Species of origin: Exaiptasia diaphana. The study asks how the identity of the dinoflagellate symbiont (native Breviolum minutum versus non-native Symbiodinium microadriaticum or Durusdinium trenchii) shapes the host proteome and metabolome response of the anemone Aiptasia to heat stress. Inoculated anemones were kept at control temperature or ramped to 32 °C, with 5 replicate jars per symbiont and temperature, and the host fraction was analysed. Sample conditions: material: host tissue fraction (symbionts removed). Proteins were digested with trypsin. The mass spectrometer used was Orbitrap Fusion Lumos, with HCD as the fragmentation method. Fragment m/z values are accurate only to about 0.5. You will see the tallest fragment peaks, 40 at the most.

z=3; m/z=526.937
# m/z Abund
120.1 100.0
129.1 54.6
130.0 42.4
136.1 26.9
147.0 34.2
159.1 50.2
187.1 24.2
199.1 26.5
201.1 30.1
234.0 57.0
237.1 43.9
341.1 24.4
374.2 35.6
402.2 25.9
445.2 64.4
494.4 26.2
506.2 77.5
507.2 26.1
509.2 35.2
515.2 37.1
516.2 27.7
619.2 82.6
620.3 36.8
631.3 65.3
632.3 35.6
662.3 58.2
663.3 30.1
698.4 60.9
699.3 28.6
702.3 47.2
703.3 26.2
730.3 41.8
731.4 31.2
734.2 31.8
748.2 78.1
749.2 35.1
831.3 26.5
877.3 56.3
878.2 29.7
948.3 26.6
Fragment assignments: 147.0 y1 +K, 374.2 y3 +NL, 445.2 y4 +A, 631.3 y5 +W, 702.3 y6 +A, 831.3 y7 +E, 506.2 b3 +(cam)-RYE, 619.2 b4 +L, 748.2 b5 +E, 877.3 b6 +E, 948.3 b7 +A, 129.1 y1-H2O, 136.1 immonium Y, 159.1 immonium W, 507.2 b3 isotope, 620.3 b4 isotope, 632.3 y5 isotope, 703.3 y6 isotope, 749.2 b5 isotope, 878.2 b6 isotope
Assignment: (cam)-RYELEEAWANLK
Assignment confidence: 50%
Close rivals: RYE(cam)LEEAWANLK, 20%
The site of the modification is ambiguous.
Precursor neutral mass: 1577.789 Da